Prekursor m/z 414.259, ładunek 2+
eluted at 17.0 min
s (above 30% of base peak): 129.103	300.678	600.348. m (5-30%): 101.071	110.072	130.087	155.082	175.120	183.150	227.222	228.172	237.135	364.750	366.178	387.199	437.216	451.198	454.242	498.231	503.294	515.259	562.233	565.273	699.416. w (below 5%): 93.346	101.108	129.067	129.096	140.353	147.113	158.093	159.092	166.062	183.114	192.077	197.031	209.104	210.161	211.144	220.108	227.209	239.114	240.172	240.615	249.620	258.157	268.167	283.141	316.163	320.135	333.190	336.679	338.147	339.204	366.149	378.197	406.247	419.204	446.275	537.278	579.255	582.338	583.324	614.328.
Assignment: KVPGIASR
P(correct): 99%
Monoisotopic mass: 826.5025 Da
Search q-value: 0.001
Observed mass: 826.503 Da
Residues whose order the peaks leave open: A6-S7
Identified fragments:
- y1, 175.120
- y3, 333.190
- y4, 446.275
- y5, 503.294
- y6, 600.348
- y6 2+, 300.678
- y7, 699.416
- b2, 228.172
- y1-NH3, 158.093
- y3-NH3, 316.163
- y6-H2O, 582.338
- y6-NH3, 583.324
- b2-H2O, 210.161
- b2-NH3, 211.144
- b4-NH3 2+, 183.114
- a1, 101.108
- int(PGI), 268.167
- int(PGIA), 339.204
Probably co-isolated: VHEAQVQEM[Oxidation]R (3+, m/z 414.87): b2 237.135, b3 366.178, b4 437.216, y3 451.198, b5 565.273, y4 579.255

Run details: The sample material stems from Danio rerio. Cleavage enzyme: trypsin. How were the ions fragmented? By HCD.